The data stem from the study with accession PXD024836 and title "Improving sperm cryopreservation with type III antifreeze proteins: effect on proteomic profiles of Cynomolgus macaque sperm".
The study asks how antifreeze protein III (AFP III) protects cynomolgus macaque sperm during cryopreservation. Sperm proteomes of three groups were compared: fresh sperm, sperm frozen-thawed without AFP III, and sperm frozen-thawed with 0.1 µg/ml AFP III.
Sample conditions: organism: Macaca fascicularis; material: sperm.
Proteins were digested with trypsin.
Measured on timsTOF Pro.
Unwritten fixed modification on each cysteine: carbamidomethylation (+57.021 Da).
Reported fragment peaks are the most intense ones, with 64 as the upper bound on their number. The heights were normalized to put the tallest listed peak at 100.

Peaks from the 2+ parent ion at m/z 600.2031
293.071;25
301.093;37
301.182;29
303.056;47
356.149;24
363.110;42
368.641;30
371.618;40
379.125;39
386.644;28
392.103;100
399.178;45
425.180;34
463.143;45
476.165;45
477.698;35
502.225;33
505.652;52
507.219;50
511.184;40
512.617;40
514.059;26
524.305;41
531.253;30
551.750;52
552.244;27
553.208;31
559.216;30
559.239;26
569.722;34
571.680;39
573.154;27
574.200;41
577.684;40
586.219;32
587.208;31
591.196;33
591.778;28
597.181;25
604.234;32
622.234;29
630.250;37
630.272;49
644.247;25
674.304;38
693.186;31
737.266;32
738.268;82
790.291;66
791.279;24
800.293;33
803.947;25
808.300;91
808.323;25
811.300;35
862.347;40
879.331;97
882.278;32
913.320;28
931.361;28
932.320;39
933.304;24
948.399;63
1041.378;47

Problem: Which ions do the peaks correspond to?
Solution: {"y3": 379.13, "y4": 507.22, "y5": 622.23, "y6": 737.27, "y7": 808.32, "y8": 879.33, "b3": 392.10, "b4": 463.14, "b6": 693.19, "b9^2": 511.18, "y5-H2O": 604.23, "y7-H2O": 790.29, "y7-NH3": 791.28, "b2-H2O": 303.06, "b8-H2O": 932.32, "b8-NH3": 933.30, "a2": 293.07, "parent-H2O^2": 591.20}

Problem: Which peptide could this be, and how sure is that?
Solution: {"CCAADDKEAC": 0.95}

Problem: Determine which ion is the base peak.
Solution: The peak at m/z 392.103 is the ion b3, which here means the first 3 residues (CCA), charge 1+.

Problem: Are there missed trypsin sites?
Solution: Cleavage did not occur after K7; the total is 1.